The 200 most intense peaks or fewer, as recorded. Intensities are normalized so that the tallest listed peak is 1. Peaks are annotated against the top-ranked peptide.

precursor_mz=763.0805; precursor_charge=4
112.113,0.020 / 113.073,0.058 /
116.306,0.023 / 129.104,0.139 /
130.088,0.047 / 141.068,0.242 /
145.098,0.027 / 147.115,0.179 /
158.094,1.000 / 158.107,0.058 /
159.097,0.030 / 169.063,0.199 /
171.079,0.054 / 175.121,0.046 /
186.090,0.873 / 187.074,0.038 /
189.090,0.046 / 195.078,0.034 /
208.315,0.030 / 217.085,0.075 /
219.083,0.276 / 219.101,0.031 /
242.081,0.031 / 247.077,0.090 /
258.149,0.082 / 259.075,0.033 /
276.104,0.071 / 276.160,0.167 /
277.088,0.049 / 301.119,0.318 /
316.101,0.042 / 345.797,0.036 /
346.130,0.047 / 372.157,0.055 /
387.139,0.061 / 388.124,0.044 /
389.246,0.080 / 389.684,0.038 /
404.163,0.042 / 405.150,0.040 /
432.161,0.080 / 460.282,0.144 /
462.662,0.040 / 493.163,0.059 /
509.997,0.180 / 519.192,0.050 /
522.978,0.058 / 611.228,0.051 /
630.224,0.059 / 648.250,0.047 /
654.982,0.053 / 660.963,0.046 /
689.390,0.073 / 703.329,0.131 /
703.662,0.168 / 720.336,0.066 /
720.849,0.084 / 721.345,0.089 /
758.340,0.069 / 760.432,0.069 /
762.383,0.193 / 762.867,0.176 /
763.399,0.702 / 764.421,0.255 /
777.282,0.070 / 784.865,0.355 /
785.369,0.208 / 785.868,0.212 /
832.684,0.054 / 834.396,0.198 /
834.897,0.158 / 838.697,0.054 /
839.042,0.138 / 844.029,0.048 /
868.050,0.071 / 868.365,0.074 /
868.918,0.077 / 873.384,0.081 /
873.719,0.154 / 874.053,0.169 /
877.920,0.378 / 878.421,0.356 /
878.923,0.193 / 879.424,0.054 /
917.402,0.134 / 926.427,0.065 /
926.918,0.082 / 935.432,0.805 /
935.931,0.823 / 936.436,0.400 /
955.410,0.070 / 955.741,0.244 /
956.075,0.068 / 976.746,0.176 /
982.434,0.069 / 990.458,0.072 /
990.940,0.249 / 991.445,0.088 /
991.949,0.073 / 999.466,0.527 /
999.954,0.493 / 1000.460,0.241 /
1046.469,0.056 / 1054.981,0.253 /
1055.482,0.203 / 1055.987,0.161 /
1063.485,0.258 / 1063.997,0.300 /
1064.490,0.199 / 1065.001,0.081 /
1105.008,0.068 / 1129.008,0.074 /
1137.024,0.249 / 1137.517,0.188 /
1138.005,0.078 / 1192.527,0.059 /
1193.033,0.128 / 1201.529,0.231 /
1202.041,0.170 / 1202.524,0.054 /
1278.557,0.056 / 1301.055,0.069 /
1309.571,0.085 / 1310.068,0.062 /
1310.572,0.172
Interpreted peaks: 158.09 a2+, 159.10 a2+ isotope, 169.06 b2-NH3+, 186.09 b2+, 187.07 int(AD), 217.09 int(SE), 247.08 int(DM), 259.08 int(EM[Oxidation]-H2O), 276.10 int(M[Oxidation]Q), 277.09 int(EM[Oxidation]), 301.12 b3+, 389.68 y6-NH3++, 404.16 a4+, 432.16 b4+, 493.16 int(SEEM[Oxidation]), 519.19 b5+, 630.22 b6-H2O+, 720.34 y12++, 777.28 b7+, 784.87 y13++, 785.37 y13++ isotope, 785.87 y13++ 2nd isotope, 834.40 y14++, 834.90 y14++ isotope, 868.92 y15-H2O++, 877.92 y15++, 878.42 y15++ isotope, 878.92 y15++ 2nd isotope, 879.42 y15++ 3rd isotope, 926.43 y16-H2O++, 926.92 y16-NH3++, 935.43 y16++, 935.93 y16++ isotope, 936.44 y16++ 2nd isotope, 990.46 y17-H2O++, 990.94 y17-NH3++, 991.45 y17-NH3++ isotope, 991.95 y17-NH3++ 2nd isotope, 999.47 y17++, 1054.98 y18-NH3++, 1055.48 y18-NH3++ isotope, 1055.99 y18-NH3++ 2nd isotope, 1063.49 y18++, 1105.01 y19-CH4SO++, 1137.02 y19++, 1137.52 y19++ isotope, 1192.53 y20-H2O++, 1193.03 y20-NH3++, 1201.53 y20++, 1202.04 y20++ isotope, 1301.06 y22-NH3++, 1309.57 y22++, 1310.07 y22++ isotope, 1310.57 y22++ 2nd isotope
Likeliest peptide: NADMSEEM[Oxidation]QQDSVEC[Carbamidomethyl]ATQALEKYNIE, 99%
Chemical formula: C122H193N33O52S3
Precursor error: +9.6 ppm
Bond coverage: 13 of 25
Protein match: Dynein light chain 1, cytoplasmic (DYNLL1, P63167)
Position in protein: 10-35
Species: Homo sapiens
Residues whose order the peaks leave open: N1-A2, C15-E26

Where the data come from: This one is from Homo sapiens. Fragmentation by HCD.